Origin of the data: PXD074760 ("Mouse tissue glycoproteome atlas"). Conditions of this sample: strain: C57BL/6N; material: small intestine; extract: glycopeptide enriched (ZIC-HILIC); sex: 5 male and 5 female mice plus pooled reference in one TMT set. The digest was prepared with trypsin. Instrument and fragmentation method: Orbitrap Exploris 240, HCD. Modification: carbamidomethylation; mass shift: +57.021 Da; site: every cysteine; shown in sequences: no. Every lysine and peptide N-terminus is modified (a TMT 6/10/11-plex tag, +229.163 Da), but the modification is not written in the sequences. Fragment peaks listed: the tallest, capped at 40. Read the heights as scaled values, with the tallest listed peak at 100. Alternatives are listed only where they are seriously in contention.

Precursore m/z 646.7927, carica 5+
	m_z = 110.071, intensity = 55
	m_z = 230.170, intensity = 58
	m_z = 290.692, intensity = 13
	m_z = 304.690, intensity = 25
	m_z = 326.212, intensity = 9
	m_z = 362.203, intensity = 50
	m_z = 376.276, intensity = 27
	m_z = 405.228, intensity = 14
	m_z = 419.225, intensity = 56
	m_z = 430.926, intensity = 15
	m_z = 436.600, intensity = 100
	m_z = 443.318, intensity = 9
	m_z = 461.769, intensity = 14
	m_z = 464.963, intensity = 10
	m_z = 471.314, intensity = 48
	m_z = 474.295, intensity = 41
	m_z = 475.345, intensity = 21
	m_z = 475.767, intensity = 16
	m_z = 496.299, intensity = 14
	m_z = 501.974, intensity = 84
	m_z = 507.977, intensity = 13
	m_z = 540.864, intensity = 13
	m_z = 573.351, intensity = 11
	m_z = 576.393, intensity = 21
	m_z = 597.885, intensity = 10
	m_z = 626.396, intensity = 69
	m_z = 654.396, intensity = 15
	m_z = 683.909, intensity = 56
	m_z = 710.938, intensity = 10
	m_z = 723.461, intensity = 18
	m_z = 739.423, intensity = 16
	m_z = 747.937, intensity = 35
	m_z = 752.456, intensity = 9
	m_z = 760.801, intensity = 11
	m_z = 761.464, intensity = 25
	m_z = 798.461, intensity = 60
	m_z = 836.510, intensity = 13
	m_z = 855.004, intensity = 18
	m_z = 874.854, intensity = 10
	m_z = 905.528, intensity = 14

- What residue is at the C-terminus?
  Lysine (K).

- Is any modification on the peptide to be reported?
  No modification to report.

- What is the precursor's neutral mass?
  A neutral mass of 3228.927 Da follows from (m/z − 1.00728) × 5.

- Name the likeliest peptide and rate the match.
  LGAHDNLKLTITQDGNKFTVK
Chance of being right: 99%

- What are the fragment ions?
  immonium H at 110.07; cleaved tag at 230.17; b(4) 2+ at 304.69; b(5) 2+ at 362.20; y(1) at 376.28; b(6) 2+ at 419.23; b(8) 3+ at 436.60; a(3) at 443.32; b(3) at 471.31; b(9) 3+ at 474.30; y(2) at 475.35; b(7) 2+ at 475.77; b(10) 3+ at 507.98; y(5) 2+ at 540.86; y(3) at 576.39; y(6) 2+ at 597.89; y(7) 2+ at 626.40; b(8) 2+ at 654.40; y(8) 2+ at 683.91; b(9) 2+ at 710.94; y(4) at 723.46; y(9)-NH3 2+ at 739.42; y(9) 2+ at 747.94; b(10)-H2O 2+ at 752.46; y(14) 3+ at 760.80; b(10) 2+ at 761.46; y(10) 2+ at 798.46; y(16) 3+ at 836.51; y(11) 2+ at 855.00; y(17) 3+ at 874.85; y(12) 2+ at 905.53